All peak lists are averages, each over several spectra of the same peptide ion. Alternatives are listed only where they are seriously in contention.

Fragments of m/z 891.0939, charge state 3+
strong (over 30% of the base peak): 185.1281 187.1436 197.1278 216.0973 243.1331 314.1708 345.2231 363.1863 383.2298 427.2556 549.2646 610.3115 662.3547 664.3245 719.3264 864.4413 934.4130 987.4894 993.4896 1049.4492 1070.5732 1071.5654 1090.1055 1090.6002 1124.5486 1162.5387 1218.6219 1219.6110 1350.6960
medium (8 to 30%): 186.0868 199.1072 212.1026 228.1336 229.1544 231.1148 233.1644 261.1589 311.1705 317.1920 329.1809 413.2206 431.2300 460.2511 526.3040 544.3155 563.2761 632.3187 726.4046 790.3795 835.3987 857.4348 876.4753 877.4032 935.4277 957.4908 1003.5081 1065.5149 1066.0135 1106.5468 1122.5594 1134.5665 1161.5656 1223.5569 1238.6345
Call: FLN(deam)TLYTMGPSPEPN(deam)MTILWSEK
Conf.: high, 90%
Modifications: deamidation on N3 and deamidation on N15
Matched intensity: 14%
Protein: Formate acetyltransferase 1 (pflB, P09373)
Protein positions: 357-379
Organism: Escherichia coli
Order taken from the database: F1-L2, N3-E13, N15-M16, T17-I18, S21-K23
Explained peaks:
mz,ion
1219.6110,y10
662.3547,y5
610.3115,y10^2
363.1863,y3
549.2646,y4
233.1644,a2
1122.5594,y9
261.1589,b2
835.3987,y15-NH3^2
876.4753,y7

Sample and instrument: The material is from Escherichia coli. Dissociation method: HCD.